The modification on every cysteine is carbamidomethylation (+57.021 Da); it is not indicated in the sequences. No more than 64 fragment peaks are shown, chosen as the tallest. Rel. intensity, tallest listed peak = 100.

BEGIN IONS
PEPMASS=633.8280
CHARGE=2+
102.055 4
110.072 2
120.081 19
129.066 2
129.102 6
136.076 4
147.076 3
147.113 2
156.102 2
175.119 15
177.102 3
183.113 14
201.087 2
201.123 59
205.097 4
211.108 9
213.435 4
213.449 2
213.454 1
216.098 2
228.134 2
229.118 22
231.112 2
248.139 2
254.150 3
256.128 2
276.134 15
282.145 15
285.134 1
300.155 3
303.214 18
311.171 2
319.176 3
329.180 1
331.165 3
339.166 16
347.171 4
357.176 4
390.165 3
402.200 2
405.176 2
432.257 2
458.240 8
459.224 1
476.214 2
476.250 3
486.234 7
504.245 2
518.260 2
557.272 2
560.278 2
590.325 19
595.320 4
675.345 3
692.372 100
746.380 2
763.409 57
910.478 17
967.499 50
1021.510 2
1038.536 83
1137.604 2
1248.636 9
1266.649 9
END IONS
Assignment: EVAGFAPYEKR
Conf.: 99%
Molecular formula: C58H87N15O17 | Stretches of unproven order: none
Fragment assignments:
- a1, 102.055
- immonium F, 120.081
- internal-AG, 129.066
- immonium Y, 136.076
- y1, 175.119
- internal-GF-CO, 177.102
- a2, 201.123
- internal-GF, 205.097
- b2-H2O, 211.108
- internal-VAG, 228.134
- b2, 229.118
- internal-AGF, 276.134
- b3-H2O, 282.145
- b3, 300.155
- y2, 303.214
- a4, 329.180
- b4-H2O, 339.166
- internal-AGFA, 347.171
- b4, 357.176
- internal-PYE, 390.165
- y3, 432.257
- a5, 476.250
- b5-H2O, 486.234
- b5, 504.245
- internal-PYEK, 518.260
- b6-H2O, 557.272
- y4, 595.320
- y5-NH3, 675.345
- y5, 692.372
- y6-NH3, 746.380
- y6, 763.409
- y7, 910.478
- y8, 967.499
- y9-NH3, 1021.510
- y9, 1038.536
- y10, 1137.604
- p, 1266.649

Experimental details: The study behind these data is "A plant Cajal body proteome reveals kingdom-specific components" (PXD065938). Taxon: Nicotiana benthamiana. Recorded for this sample: material: leaf; extract: streptavidin-enriched biotinylated proteins; treatment: biotin labelling; method: Q Exactive HF, top7; pooled peak list. The protease used was trypsin. Fragment m/z values are singly charged equivalents where a charge could be assigned, and as recorded otherwise.